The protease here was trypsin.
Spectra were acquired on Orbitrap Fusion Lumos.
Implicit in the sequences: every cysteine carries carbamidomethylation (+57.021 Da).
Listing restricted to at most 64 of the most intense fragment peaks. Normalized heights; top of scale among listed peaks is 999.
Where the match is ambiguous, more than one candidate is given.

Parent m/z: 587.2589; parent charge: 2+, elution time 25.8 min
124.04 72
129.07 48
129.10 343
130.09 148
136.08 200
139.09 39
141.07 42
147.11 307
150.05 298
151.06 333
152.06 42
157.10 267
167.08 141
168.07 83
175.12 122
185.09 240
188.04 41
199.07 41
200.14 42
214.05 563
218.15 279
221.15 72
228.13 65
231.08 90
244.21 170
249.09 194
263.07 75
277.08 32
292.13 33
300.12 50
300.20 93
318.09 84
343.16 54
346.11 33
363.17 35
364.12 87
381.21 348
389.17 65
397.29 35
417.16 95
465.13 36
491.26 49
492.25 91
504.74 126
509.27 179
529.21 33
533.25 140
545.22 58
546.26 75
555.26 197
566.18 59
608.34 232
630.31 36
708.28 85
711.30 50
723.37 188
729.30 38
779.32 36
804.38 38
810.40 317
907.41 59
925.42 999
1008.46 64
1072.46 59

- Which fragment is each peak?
  y1 147.11, y2 218.15, y3 381.21, y4 509.27, y5 608.34, y6 723.37, y7 810.40, y8 925.42, y9 1072.46, b2 249.09, b3 364.12, b5 566.18, y1-H2O 129.10, y1-NH3 130.09, y2-H2O 200.14, y4-H2O 491.26, y4-NH3 492.25, y8-H2O 907.41, y9-CH4SO 1008.46, b2-CH4SO 185.09, b2-H2O 231.08, b3-CH4SO 300.12, b3-H2O 346.11, b7-CH4SO 729.30, precursor-CH4SO++ 555.26, int. VQ 228.13, int. M(ox)D 263.07, int. QY 292.13, int. DSD 318.09, int. DVQ 343.16, int. QYA 363.17, int. DSDV 417.16, int. M(ox)DSD 465.13, immonium Y 136.08

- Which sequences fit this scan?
  TM(ox)DSDVQYAK
Confidence: confident